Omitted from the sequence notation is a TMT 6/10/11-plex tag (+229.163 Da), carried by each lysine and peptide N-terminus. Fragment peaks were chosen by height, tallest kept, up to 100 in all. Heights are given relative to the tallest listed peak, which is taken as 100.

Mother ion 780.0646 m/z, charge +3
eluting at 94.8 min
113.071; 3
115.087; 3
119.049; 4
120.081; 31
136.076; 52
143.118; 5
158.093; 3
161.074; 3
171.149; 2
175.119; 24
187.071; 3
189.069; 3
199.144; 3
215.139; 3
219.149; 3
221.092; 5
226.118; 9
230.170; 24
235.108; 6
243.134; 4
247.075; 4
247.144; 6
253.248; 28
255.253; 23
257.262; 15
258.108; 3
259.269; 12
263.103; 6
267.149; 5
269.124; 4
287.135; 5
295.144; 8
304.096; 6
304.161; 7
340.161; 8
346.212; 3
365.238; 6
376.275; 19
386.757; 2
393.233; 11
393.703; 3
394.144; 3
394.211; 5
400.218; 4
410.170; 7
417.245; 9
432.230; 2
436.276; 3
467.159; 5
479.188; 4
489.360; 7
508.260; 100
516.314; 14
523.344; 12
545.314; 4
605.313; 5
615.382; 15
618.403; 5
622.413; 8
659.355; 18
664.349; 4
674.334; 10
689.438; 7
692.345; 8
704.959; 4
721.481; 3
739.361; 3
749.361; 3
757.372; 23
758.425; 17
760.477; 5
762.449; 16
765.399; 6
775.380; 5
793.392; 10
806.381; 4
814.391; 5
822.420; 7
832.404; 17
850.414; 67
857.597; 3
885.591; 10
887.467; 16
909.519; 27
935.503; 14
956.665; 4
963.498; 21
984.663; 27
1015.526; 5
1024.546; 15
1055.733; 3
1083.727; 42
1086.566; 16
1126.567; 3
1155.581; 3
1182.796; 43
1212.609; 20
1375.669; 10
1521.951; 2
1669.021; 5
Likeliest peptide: YDPSTGIYGMDFFVVLER
Estimated confidence: 0.99
Modified residues: only the fixed ones
Chemical formula: C106[13C]4H161N22[15N]O31S
Calculated monoisotopic mass: 2337.1554 Da
Intensity explained: 59%
Cleavages seen: 17 of 17
Matched peaks: {"175.119": "y_1", "304.161": "y_2", "417.245": "y_3", "516.314": "y_4", "615.382": "y_5", "762.449": "y_6", "909.519": "y_7", "1024.546": "y_8", "1155.581": "y_9", "1212.609": "y_10", "1375.669": "y_11", "393.233": "b_1", "508.260": "b_2", "605.313": "b_3", "692.345": "b_4", "793.392": "b_5", "850.414": "b_6", "963.498": "b_7", "1126.567": "b_8", "158.093": "y_1-NH3", "287.135": "y_2-NH3", "400.218": "y_3-NH3", "674.334": "b_4-H2O", "775.380": "b_5-H2O", "832.404": "b_6-H2O", "365.238": "a_1", "664.349": "a_4", "765.399": "a_5", "822.420": "a_6", "935.503": "a_7", "161.074": "int GM-CO", "171.149": "int VV-CO", "189.069": "int GM", "199.144": "int VV", "215.139": "int LE-CO", "219.149": "int FV-CO", "221.092": "int YG", "235.108": "int DF-CO", "243.134": "int LE", "247.075": "int MD", "247.144": "int FV", "263.103": "int DF", "267.149": "int FF-CO", "295.144": "int FF", "304.096": "int GMD", "346.212": "int FVV", "394.144": "int MDF", "394.211": "int FFV", "410.170": "int DFF", "467.159": "int YGMD", "120.081": "F immonium", "136.076": "Y immonium", "230.170": "intact tag"}

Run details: The sample was sourced from Lathyrus oleraceus subsp. oleraceus. The sample: material: seed protein isolate. Digestion protease: trypsin. The instrument in this experiment was Q Exactive.